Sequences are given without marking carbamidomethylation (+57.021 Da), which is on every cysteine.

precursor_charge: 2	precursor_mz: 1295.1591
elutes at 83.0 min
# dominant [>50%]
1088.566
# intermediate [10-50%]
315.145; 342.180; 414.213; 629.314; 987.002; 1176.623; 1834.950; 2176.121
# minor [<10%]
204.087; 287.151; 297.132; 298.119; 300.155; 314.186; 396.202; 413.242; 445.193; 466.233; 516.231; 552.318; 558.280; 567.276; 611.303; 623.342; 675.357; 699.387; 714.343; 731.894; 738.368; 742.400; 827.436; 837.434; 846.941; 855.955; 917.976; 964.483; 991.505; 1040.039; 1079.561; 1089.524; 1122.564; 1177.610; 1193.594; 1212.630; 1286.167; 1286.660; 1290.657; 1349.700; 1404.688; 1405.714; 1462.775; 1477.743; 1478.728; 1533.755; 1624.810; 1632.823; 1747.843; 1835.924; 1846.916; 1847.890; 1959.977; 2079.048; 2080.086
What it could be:
1. QWVPPFPLFGQVASAHIFTFDGK	90%
Chemical formula: C127H177N29O30
Calculated monoisotopic mass: 2588.3216 Da
Precursor error: -6.9 ppm
Bond coverage: 14 of 22
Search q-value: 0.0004
Protein: Apolipophorin (PSYICH_LOCUS3168, A0A9P0CET2)
Precursor neutral mass: 2588.304 Da
Ion assignments: 287.151 [a2] | 297.132 [b2-H2O] | 298.119 [b2-NH3] | 315.145 [b2] | 342.180 [internal-PPF] | 396.202 [b3-H2O] | 414.213 [b3] | 466.233 [y4] | 552.318 [internal-PPFPL] | 567.276 [y5] | 699.387 [internal-PPFPLF] | 714.343 [y6] | 738.368 [b6-NH3] | 827.436 [y7] | 917.976 [y17^2] | 964.483 [y8] | 991.505 [y18^2] | 1040.039 [y19^2] | 1079.561 [y20-H2O^2] | 1088.566 [y20^2] | 1122.564 [y10] | 1193.594 [y11] | 1286.167 [prec-H2O^2] | 1286.660 [prec-NH3^2] | 1477.743 [y14] | 1624.810 [y15] | 1834.950 [y17] | 2079.048 [y19] | 2176.121 [y20]

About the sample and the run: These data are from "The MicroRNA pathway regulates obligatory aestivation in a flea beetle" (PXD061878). The biological source of the sample is Psylliodes chrysocephalus. Experimental condition: material: whole body, adult females (pool of 4). Peptides were generated by digestion with trypsin. Acquisition: HCD on Q Exactive.